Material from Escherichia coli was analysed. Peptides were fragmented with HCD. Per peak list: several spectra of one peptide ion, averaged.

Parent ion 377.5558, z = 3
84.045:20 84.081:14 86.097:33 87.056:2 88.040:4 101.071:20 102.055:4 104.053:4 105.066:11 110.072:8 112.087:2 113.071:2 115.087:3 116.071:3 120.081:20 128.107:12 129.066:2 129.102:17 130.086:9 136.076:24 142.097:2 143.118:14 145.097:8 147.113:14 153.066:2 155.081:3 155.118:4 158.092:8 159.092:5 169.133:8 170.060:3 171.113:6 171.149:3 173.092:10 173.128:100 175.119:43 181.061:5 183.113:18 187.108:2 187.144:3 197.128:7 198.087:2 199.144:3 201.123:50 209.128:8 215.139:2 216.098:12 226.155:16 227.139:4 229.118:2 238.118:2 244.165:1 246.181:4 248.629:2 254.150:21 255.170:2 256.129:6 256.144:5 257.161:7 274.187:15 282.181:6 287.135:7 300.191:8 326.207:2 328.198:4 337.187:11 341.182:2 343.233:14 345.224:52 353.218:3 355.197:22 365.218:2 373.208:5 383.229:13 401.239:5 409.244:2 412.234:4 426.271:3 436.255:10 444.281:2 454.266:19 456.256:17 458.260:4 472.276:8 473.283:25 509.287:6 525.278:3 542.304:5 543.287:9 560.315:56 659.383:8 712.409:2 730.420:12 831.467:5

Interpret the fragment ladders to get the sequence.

Precursor m/z = 377.5558, charge = 3+, neutral mass = 1129.646 Da.

Series: y; read from: C-terminus; start: water plus a proton (19.018):
y1 175.119: +156.101 = R
y2 274.187: +99.068 = V
y3 345.224: +71.037 = A
y4 473.283: +128.059 = Q
y5 560.315: +87.032 = S
y6 659.383: +99.068 = V
y7 730.420: +71.037 = A
y8 831.467: +101.047 = T
Mass difference, last y ion to MH+: 299.19 = residues not identified by this step

Here is the b series, read from the N-terminus and starting from a proton (1.007):
b2 201.123: +200.116 = tentatively L/I + S, or T + V, order unknown
b3 300.191: +99.068 = V
b4 401.239: +101.048 = T
b5 472.276: +71.037 = A

Putting the steps together: [gap 200.116]VTAVSQAVR. This is not a full sequence.

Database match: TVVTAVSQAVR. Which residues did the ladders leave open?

200.116 = TV (calculated 200.116)
Peptide mass: 1129.646 Da (calculated).

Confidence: 0.99
Fragment annotation:
175.12 → y1
274.19 → y2
345.22 → y3
473.28 → y4
560.32 → y5
659.38 → y6
730.42 → y7
831.47 → y8
201.12 → b2
300.19 → b3
401.24 → b4
472.28 → b5
158.09 → y1-17
257.16 → y2-17
328.20 → y3-17
456.26 → y4-17
542.30 → y5-18
543.29 → y5-17
712.41 → y7-18
183.11 → b2-18
282.18 → b3-18
383.23 → b4-18
454.27 → b5-18
173.13 → a2
444.28 → a5
143.12 → internal AV-28
145.10 → internal TA-28
155.08 → internal TA-18
171.11 → internal AV
171.15 → internal VV-28
173.09 → internal TA
187.11 → internal VS
198.09 → internal SQ-18
199.14 → internal VV
216.10 → internal SQ
287.14 → internal SQA
84.05 → imm Q-17
101.07 → imm Q
112.09 → imm R-17